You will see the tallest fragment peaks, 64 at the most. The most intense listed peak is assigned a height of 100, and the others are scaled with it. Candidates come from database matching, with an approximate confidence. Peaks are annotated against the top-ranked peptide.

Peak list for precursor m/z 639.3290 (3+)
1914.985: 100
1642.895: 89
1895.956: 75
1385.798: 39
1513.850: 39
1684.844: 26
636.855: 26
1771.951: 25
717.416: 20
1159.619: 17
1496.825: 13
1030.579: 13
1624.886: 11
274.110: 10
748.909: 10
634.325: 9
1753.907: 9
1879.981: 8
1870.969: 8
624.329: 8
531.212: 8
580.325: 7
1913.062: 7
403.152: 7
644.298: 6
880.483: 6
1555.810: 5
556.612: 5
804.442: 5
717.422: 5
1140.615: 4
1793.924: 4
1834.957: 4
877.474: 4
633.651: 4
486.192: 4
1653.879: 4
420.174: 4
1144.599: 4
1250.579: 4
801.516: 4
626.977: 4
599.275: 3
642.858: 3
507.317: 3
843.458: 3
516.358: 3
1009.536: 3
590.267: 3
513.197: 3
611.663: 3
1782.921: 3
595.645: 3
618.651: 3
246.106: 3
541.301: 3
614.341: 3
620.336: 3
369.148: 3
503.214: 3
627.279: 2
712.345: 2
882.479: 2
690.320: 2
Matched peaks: 516.358: y4, 801.516: y6, 1030.579: y9, 1159.619: y10, 636.855: y11^2, 1385.798: y12, 1513.850: y13, 1642.895: y14, 1771.951: y15, 274.110: b2, 403.152: b3, 531.212: b4, 644.298: b5, 1496.825: y13-NH3, 748.909: y13-NH3^2, 1624.886: y14-H2O, 877.474: y15-H2O^2, 513.197: b4-H2O, 627.279: b5-NH3, 503.214: a4
Possible peptides:
- [+57.0215]-SEEQLLEGGDRELQKK (0.55)
- SE[+57.0215]EQLLEGGDRELQKK (0.30)
The peaks do not settle the modification site.
Precursor neutral mass: 1914.965 Da

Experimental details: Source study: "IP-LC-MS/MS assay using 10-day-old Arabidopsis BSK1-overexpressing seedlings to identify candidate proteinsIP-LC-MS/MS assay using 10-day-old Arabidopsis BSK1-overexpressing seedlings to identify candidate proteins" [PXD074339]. The sample was sourced from Arabidopsis thaliana. Sample conditions: material: seedlings; time: 10 days; extract: anti-GFP immunoprecipitation. Protease for the digest: trypsin. Acquired on timsTOF Pro with CID.